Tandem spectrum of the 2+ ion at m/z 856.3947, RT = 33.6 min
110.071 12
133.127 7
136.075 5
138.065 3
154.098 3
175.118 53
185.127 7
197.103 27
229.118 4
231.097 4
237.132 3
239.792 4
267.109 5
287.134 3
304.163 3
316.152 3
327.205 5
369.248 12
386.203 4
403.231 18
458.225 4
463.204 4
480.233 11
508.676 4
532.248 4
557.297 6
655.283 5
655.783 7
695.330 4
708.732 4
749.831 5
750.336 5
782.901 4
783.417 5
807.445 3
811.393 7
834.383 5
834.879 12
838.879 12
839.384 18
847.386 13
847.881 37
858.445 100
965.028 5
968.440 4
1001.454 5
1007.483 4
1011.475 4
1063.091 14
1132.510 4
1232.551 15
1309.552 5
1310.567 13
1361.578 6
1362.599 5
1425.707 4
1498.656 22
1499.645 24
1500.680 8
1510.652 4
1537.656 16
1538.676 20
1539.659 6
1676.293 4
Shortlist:
1. GRHETYLC[Carbamidomethyl]YEVER [99%]
PTMs: carbamidomethylation on C8
Matched intensity: 45%
Residues the ladder does not order: G1-R2, T5-Y6, L7-C8, Y9-E10
What each peak is: y1 175.118, precursor-17^2 847.881, b2-17 197.103, y11 1498.656, y3 403.231, b12 1537.656, y9 1232.551, precursor-18^2 847.386, Imm-H 110.071, b4 480.233, b10^2+i 655.783, y10 1361.578, y11^2+i 750.336, y11^2 749.831, HE internal 267.109, Imm-Y 136.075, b10^2 655.283, b10 1309.552, y3-17 386.203, EV internal 229.118, b4-17 463.204, y5 695.330, y7 968.440, ET internal 231.097, y2-17 287.134, y2 304.163

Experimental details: Source organism: Homo sapiens. The sample: extract: whole proteome; method: triplex SILAC (light/medium/heavy), basic reversed-phase fractionation, Q Exactive; silac mix: light lenalidomide 1 uM, medium lenalidomide 10 uM, heavy DMSO; fraction: 17. The protease used was trypsin. Fragment ions were generated by HCD.